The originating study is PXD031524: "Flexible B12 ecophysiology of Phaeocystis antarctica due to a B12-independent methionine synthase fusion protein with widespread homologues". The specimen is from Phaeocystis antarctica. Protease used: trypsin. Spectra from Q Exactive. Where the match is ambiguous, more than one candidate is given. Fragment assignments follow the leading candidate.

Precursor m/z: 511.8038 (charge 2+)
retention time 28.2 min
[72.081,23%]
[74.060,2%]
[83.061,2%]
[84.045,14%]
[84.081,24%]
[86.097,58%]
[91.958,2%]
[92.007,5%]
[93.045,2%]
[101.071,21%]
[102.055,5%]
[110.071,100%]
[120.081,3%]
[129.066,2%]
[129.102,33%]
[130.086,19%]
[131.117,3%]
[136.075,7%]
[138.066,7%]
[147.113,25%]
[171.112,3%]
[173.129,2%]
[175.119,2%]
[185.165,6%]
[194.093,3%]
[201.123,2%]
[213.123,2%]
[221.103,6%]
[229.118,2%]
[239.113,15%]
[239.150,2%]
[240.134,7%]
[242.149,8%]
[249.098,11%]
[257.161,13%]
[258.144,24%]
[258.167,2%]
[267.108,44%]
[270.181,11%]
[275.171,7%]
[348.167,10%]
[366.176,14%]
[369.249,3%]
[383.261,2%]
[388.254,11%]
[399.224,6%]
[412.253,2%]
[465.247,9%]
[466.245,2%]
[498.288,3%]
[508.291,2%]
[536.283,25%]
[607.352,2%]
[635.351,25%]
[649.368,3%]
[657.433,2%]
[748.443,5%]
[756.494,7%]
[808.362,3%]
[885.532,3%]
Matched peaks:
72.08  Imm-V
84.05  Imm-E-H2O
84.08  Imm-K-NH3
86.10  Imm-L/I
101.07  Imm-Q
102.06  Imm-E
110.07  Imm-H
129.10  y1-H2O
130.09  y1-NH3
147.11  y1
171.11  internal-VA
201.12  internal-EV-CO
229.12  internal-EV
239.11  a2
242.15  internal-LQ
249.10  b2-H2O
257.16  y2-H2O
258.14  y2-NH3
267.11  b2
270.18  internal-VVA
275.17  y2
348.17  b3-H2O
366.18  b3
369.25  internal-VVAV
388.25  y3
399.22  internal-EVVA
412.25  internal-AVLQ
465.25  b4
508.29  a5
536.28  b5
607.35  a6
635.35  b6
657.43  y6
748.44  b7
756.49  y7
885.53  y8
Proposed peptide: HEVVAVLQK (0.99)
Formula: C46H79N13O13
Monoisotopic mass: 1021.5920 Da
Precursor mass error: +1.0 ppm
Intensity explained: 88%
Protein match: Plasma membrane ATPase (PANT1444_LOCUS19068, A0A7S0I0Q1)
Taxon: Phaeocystis antarctica
Order not shown by the fragments: none